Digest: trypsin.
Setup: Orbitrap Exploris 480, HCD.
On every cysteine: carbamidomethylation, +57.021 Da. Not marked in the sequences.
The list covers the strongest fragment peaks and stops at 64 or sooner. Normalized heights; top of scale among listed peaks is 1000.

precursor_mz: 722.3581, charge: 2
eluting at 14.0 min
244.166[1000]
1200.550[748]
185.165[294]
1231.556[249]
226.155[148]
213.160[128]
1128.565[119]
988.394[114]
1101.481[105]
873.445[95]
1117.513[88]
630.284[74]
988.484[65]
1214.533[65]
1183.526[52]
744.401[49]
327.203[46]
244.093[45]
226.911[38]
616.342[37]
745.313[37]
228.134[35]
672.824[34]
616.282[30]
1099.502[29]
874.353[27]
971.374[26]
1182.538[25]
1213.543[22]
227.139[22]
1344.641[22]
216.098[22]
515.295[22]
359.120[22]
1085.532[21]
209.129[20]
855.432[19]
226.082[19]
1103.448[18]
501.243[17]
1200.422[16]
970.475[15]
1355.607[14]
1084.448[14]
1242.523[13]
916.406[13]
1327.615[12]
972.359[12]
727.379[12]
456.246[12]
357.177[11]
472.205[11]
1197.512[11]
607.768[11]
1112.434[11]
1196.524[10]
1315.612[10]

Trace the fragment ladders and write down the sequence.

A precursor at m/z 722.3581 with charge 2+ means a neutral mass of 1442.702 Da.

y series, reading in from the C-terminus, initial value water plus a proton (19.018):
y2 244.166: +225.148 = a gap that may be K + P (this step gives no order)
y4 515.295: +271.129 = a gap that may be D + R (this step gives no order)
y5 616.342: +101.047 = T
y6 744.401: +128.059 = Q
y7 873.445: +129.044 = E
y9 1117.513: +244.068 = a gap that may be D + E (this step gives no order)
y10 1231.556: +114.043 = N
y11 1344.641: +113.085 = L/I
What remains between the final y ion and the whole peptide (MH+)? 99.07 = V

b series, reading in from the N-terminus, initial value a proton (1.007):
b2 213.160: +212.153 = a gap that may be L/I + V (this step gives no order)
b3 327.203: +114.043 = N
b4 456.246: +129.043 = E
b ion 1085.532: +629.286 = residues not identified by this step
b ion 1200.550: +115.018 = D
From the final b ion to the whole peptide (MH+ minus water): 225.15 = a gap that may be K + P (this step gives no order)

Between the cleavages of b 456.246 and y 873.445, by the precursor mass: 115.03 = D
Between the cleavages of b 1085.532 and y 515.295, by the precursor mass: 156.11 = R

Together the steps give VLNEDEQTRD[225.148], with each open stretch written as its mass. Any L could be I.

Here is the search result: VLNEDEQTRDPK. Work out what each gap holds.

- PK: calculated 225.148, observed 225.148
Total: 1442.700 Da calculated, 1442.702 Da from the precursor.

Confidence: 0.99
Labelled peaks: [(185.17, "a2"), (213.16, "b2"), (216.10, "internal NE-CO"), (226.08, "internal NE-H2O"), (226.16, "y2-H2O"), (227.14, "y2-NH3"), (228.13, "internal LN"), (244.09, "internal NE"), (244.17, "y2"), (327.20, "b3"), (357.18, "internal LNE"), (359.12, "internal NED"), (456.25, "b4"), (472.21, "internal LNED"), (501.24, "internal QTRD"), (515.30, "y4"), (607.77, "y10-NH3(2+)"), (616.28, "y10(2+)"), (616.34, "y5"), (672.82, "y11(2+)"), (727.38, "y6-NH3"), (744.40, "y6"), (855.43, "y7-H2O"), (873.45, "y7"), (1085.53, "b9"), (1099.50, "y9-H2O"), (1117.51, "y9"), (1182.54, "b10-H2O"), (1183.53, "b10-NH3"), (1200.55, "b10"), (1213.54, "y10-H2O"), (1214.53, "y10-NH3"), (1231.56, "y10"), (1327.62, "y11-NH3"), (1344.64, "y11")]